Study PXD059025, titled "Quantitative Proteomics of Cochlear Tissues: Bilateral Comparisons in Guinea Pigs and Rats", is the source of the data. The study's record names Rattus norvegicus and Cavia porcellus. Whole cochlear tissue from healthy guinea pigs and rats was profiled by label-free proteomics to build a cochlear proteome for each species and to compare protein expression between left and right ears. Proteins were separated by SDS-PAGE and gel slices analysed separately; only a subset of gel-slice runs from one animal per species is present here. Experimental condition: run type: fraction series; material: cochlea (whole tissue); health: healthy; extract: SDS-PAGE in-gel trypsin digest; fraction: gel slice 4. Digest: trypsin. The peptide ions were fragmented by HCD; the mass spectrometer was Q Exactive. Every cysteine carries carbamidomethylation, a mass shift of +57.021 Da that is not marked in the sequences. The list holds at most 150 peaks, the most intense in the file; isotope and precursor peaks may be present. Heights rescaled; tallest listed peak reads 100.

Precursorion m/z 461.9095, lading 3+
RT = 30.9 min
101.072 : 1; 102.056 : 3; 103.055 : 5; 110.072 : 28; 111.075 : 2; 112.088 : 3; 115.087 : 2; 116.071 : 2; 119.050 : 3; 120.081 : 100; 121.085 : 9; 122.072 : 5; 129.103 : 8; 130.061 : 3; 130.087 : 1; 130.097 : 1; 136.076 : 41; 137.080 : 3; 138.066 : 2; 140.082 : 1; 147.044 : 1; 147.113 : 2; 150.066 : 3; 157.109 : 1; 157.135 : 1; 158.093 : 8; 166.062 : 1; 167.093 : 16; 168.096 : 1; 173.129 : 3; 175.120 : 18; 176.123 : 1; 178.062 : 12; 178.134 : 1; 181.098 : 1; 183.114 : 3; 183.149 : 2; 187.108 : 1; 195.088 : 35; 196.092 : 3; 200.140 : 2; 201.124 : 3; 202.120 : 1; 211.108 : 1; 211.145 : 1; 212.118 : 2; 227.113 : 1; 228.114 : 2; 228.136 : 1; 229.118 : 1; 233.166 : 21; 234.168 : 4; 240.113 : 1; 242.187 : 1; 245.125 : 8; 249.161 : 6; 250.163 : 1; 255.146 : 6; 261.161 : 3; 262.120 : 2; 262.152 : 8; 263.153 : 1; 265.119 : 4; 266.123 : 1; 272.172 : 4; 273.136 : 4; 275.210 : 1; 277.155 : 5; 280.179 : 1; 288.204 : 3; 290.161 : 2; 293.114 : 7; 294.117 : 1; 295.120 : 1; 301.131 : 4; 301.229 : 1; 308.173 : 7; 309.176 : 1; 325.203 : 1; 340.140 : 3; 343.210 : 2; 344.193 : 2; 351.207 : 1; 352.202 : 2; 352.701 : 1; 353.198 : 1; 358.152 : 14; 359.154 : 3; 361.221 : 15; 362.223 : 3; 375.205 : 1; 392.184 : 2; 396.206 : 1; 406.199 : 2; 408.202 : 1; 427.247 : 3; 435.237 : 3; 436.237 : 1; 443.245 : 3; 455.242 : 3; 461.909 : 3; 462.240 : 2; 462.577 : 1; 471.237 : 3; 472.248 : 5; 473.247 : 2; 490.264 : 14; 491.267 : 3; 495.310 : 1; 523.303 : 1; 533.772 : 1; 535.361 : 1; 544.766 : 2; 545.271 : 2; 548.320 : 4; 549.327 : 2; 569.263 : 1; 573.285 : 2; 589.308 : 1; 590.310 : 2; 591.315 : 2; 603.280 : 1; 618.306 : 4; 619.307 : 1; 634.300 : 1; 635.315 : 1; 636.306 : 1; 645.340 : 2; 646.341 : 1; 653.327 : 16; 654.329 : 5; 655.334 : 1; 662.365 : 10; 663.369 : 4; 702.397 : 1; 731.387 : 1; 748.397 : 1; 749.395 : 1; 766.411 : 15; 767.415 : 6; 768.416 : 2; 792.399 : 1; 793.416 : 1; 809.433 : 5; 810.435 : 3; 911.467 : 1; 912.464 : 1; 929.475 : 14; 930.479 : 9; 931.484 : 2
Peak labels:
mz,ion
175.120,y1 +R
262.152,y2 +S
361.221,y3 +V
490.264,y4 +E
653.327,y5 +Y
766.411,y6 +L
929.475,y7 +Y
533.772,y8^2+ +H
261.161,b2 +FI
455.242,b4 +GH
618.306,b5 +Y
731.387,b6 +L
157.109,y1-H2O
158.093,y1-NH3
245.125,y2-NH3
343.210,y3-H2O
344.193,y3-NH3
472.248,y4-H2O
635.315,y5-H2O
636.306,y5-NH3
748.397,y6-H2O
911.467,y7-H2O
233.166,a2
427.247,a4
590.310,a5
461.909,precursor^3+
167.093,int GH-CO
187.108,int VS
195.088,int GH
201.124,int EV-CO
211.108,int EV-H2O
229.118,int EV
249.161,int YL-CO
265.119,int YE-CO
273.136,int HY-CO
277.155,int YL
293.114,int YE
301.131,int HY
308.173,int IGH
358.152,int GHY
392.184,int YEV
406.199,int LYE
471.237,int IGHY
569.263,int YLYE
102.056,immonium E
110.072,immonium H
112.088,immonium R-NH3
120.081,immonium F
136.076,immonium Y
111.075,immonium H iso1
121.085,immonium F iso1
137.080,immonium Y iso1
168.096,int GH-CO iso1
176.123,y1 iso1
196.092,int GH iso1
234.168,a2 iso1
250.163,int YL-CO iso1
263.153,y2 iso1
266.123,int YE-CO iso1
294.117,int YE iso1
309.176,int IGH iso1
359.154,int GHY iso1
362.223,y3 iso1
462.240,precursor^3+ iso1
462.577,precursor^3+ iso2
491.267,y4 iso1
591.315,a5 iso1
619.307,b5 iso1
654.329,y5 iso1
655.334,y5 iso2
749.395,y6-H2O iso1
767.415,y6 iso1
768.416,y6 iso2
912.464,y7-H2O iso1
930.479,y7 iso1
931.484,y7 iso2
Ranked matches:
1) FIGHYLYEVSR - almost certain, 99%
Precursor mass error: +6.1 ppm
Explained intensity: 76%
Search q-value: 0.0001
Protein match: Albumin (ALB, Q6WDN9)
Residues whose order the peaks leave open: F1-I2